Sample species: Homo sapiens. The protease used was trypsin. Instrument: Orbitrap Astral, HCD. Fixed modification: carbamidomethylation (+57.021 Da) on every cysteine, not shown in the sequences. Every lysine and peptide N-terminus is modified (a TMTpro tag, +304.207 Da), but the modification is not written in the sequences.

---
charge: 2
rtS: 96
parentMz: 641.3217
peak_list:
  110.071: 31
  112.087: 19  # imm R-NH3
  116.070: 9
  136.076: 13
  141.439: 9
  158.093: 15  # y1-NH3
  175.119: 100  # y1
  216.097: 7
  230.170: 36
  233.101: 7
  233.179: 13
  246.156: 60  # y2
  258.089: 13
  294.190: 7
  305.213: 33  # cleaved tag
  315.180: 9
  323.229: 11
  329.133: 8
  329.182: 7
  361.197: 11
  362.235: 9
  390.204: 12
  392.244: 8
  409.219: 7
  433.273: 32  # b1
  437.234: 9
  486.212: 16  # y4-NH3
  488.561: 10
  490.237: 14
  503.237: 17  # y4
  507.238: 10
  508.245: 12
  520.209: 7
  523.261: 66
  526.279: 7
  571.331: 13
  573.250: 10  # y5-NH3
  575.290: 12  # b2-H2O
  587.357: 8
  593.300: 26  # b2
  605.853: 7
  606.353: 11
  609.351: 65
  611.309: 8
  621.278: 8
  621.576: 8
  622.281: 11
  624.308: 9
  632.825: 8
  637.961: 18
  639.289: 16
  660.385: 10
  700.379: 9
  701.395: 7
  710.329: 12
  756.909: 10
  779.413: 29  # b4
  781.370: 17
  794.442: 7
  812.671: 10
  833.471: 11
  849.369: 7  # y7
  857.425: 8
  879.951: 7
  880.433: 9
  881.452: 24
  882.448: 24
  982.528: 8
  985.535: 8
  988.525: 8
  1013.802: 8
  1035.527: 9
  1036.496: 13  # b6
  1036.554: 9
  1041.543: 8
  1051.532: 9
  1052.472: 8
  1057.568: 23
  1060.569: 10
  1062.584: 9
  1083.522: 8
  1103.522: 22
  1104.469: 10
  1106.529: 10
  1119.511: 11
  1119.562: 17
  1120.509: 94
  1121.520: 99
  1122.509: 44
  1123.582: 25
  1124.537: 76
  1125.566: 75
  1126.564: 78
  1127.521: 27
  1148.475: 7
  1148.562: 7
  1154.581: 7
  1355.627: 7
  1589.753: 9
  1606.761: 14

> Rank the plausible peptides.
QCVSPCAR
Match confidence: 0.98

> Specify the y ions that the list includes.
y1, y2, y4 and y7.

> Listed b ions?
b1, b2, b4 and b6.